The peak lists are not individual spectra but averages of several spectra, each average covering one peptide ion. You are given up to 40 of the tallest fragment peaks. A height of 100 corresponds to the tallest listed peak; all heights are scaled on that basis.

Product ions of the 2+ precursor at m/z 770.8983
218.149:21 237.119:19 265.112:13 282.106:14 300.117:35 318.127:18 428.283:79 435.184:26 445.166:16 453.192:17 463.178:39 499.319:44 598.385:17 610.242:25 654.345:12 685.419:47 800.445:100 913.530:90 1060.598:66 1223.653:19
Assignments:
218.149: y2
237.119: internal TY-CO
265.112: internal TY
300.117: b3-H2O
318.127: b3
428.283: y4
463.178: b4-H2O
499.319: y5
598.385: y6
610.242: b5-H2O
654.345: y12-NH3²⁺
685.419: y7
800.445: y8
913.530: y9
1060.598: y10
1223.653: y11
Matches: {"ESTYFLDSVAPIAK": "almost certain"}
Molecular formula: C71H109N15O23

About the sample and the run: The biological source of the sample is Zea mays. Frag. method: CID.